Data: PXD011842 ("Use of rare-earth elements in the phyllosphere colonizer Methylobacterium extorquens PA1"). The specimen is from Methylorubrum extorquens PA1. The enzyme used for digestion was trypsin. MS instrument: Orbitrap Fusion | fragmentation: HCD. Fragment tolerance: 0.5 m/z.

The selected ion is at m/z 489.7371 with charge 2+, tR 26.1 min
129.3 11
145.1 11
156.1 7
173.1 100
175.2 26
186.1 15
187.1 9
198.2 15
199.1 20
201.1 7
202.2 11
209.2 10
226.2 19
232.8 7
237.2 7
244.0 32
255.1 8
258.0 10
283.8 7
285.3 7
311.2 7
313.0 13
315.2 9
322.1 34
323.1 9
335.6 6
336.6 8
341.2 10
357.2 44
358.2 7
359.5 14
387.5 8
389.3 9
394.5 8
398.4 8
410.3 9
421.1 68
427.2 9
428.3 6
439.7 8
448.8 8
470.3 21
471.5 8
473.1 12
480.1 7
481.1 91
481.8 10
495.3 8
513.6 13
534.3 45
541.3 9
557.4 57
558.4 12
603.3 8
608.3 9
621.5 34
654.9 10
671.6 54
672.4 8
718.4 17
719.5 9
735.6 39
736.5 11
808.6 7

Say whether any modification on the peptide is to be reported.
Yes. Reportable: oxidation on M8.

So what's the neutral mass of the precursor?
Neutral mass: 977.460 Da; formula: (m/z − 1.00728) × 2.

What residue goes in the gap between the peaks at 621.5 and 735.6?
For a gap of 114.1, the match is asparagine (N), with residue mass 114.0.

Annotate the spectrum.
175.2  y1
322.1  y2
421.1  y3
534.3  y4
621.5  y5
311.2  y5^2+
735.6  y6
173.1  b2
244.0  b3
603.3  y5-H2O
718.4  y6-NH3
226.2  b3-H2O
341.2  b4-NH3
427.2  b5-H2O
541.3  b6-NH3
145.1  a2
481.1  prec-H2O^2+
719.5  y6-NH3 M+1
736.5  y6 M+1

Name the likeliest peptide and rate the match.
- DGANSLVM[Oxidation]R (99%)

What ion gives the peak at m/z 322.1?
At m/z 322.1: y2, corresponding to the last 2 residues (MR), charge 1+.